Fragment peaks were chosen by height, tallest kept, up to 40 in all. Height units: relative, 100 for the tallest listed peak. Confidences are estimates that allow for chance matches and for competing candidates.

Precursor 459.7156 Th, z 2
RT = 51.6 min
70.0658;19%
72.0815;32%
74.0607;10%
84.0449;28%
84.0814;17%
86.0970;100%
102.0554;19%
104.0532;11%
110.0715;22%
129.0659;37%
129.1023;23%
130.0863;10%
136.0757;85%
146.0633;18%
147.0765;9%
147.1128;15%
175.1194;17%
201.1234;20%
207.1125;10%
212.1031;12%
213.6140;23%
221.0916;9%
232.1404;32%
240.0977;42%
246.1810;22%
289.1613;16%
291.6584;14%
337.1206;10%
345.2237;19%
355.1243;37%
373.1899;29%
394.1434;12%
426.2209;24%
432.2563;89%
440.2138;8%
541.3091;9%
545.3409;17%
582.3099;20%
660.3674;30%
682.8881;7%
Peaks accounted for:
- imm(Y), 136.08
- imm(V), 72.08
- y2, 232.14
- y7++, 373.19
- y4, 426.22
- y4++, 213.61
- imm(H), 110.07
- y6, 582.31
- a1, 146.06
- y1, 175.12
- y3, 289.16
- y6++, 291.66
- b3, 394.14
- imm(M), 104.05
- b2, 337.12
Potential peptides: {"(ac)-MYGVHGGR": "99%"}
Modifications: acetylation on the N-terminus; Theoretical neutral mass: 917.4178 Da; Error: -1.2 ppm; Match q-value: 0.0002; Protein: NADH dehydrogenase [ubiquinone] iron-sulfur protein 5 (NEMVEDRAFT_v1g232602, A7S2C3); Protein positions: 1-8; Taxon: Nematostella vectensis; Stretches of unproven order: none

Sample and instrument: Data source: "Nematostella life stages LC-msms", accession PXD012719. The sample was sourced from Nematostella vectensis. Digest: trypsin. The instrument was Q Exactive, and the fragmentation method was HCD.